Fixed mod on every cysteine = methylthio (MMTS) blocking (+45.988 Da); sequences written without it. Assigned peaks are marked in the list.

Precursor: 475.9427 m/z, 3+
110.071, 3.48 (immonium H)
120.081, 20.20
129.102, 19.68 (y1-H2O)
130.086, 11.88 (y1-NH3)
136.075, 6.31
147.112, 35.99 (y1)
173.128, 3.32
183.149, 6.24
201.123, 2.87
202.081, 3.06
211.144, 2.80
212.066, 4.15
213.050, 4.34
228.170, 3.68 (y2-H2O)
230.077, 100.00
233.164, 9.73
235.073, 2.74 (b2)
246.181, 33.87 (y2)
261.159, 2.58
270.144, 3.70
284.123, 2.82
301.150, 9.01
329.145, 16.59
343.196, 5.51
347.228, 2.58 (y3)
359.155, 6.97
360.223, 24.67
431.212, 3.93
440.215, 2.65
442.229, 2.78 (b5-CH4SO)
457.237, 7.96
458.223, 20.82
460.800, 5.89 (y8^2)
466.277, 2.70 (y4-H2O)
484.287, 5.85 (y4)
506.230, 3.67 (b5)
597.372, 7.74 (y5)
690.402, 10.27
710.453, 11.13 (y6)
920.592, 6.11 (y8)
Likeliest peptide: M(ox)SSLAPIILHTVK
Match probability: 99%
Mods: oxidation on M1 | Chemical formula: C64H112N16O18S | Theoretical neutral mass: 1424.8061 Da | Intensity explained: 36% | Bonds covered: 8 of 12 | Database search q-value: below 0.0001 | Taxon: Saccharomyces cerevisiae | Stretches of unproven order: M1-S2, S3-A5, P6-I7

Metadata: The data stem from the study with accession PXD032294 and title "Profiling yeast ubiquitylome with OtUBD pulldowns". In terms of species, the sample is from Saccharomyces cerevisiae. Recorded for this sample: material: whole cell lysate, affinity pulldown eluate; medium: YPD; time: mid-exponential phase. Digestion of the proteins employed trypsin. The data come from Q Exactive.